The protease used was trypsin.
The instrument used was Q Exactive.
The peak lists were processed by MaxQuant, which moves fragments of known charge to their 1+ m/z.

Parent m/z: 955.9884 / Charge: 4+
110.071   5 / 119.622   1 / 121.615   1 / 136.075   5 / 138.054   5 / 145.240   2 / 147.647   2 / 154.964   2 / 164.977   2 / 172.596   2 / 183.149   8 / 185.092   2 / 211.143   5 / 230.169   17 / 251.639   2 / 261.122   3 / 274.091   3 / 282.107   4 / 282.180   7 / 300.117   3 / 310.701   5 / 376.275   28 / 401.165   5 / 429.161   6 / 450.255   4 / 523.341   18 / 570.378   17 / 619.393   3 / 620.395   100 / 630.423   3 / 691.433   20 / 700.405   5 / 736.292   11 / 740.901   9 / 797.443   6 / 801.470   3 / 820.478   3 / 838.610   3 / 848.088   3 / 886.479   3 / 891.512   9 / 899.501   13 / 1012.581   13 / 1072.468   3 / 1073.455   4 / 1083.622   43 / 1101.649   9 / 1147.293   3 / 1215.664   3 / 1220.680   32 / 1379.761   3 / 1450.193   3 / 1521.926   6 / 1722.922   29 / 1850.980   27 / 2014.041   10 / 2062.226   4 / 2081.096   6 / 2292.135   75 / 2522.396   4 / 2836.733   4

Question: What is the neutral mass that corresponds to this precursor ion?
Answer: Using (m/z − 1.00728) × 4, the mass is 3819.924 Da.

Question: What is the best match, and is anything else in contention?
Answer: {"[TMT6plex]-IEVEQALAHPYLEQYYDPSDEPIAEAPFK[TMT6plex]": "99%"}

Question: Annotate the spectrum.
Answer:
110.071	imm. H
136.075	imm. Y
183.149	internal-PI-CO
185.092	internal-PS
211.143	internal-PI
230.169	tag ion
261.122	internal-PY
282.107	internal-DPS-H2O
282.180	internal-PIA
300.117	internal-DPS
310.701	y3^2
376.275	y1
429.161	internal-PSDE
523.341	y2
620.395	y3
691.433	y4
700.405	b4
740.901	b11^2
797.443	b12^2
820.478	y5
891.512	y6
899.501	b6
1012.581	b7
1083.622	b8
1101.649	y8
1220.680	b9
1722.922	b13
1850.980	b14
2014.041	b15
2292.135	b17

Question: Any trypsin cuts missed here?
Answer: None present.

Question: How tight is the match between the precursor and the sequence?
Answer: Against the calculated m/z of 955.9895, the error is -1.2 ppm.